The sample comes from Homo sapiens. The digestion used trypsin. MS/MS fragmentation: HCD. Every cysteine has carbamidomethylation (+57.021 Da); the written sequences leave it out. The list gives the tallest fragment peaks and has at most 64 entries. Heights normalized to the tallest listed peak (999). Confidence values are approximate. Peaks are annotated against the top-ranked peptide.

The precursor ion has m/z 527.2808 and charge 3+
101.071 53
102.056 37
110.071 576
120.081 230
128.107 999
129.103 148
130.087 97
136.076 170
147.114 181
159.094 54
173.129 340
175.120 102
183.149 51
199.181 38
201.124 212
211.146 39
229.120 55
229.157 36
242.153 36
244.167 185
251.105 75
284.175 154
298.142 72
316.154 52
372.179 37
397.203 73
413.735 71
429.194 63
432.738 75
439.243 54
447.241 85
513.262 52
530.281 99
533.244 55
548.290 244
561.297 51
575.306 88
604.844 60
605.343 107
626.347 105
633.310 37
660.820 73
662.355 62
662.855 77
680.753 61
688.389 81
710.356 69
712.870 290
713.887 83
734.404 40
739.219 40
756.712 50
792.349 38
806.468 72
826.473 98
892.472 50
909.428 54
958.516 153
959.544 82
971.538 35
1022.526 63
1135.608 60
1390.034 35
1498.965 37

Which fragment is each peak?
147.114 is y(1) +K, 284.175 is y(2) +H, 447.241 is y(3) +Y, 575.306 is y(4) +Q, 688.389 is y(5) +L, 958.516 is y(8) +GNV, 548.290 is y(9)^2 +H, 604.844 is y(10)^2 +I, 662.355 is y(11)^2 +D, 712.870 is y(12)^2 +T, 372.179 is b(3) +[Acetyl]-LTD, 397.203 is b(7)^2, 892.472 is b(8) +V, 129.103 is y(1)-H2O, 130.087 is y(1)-NH3, 128.107 is a(1), 229.157 is a(2), 201.124 is int DI-CO, 229.120 is int DI, 242.153 is int LQ, 429.194 is int QYH, 101.071 is imm. Q, 110.071 is imm. H, 136.076 is imm. Y, 662.855 is y(11)^2 13C

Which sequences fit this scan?
[Acetyl]-LTDIHGNVLQYHK
Chance of being right: 99%

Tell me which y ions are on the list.
y1, y2, y3, y4, y5, y8, y9, y10, y11 and y12.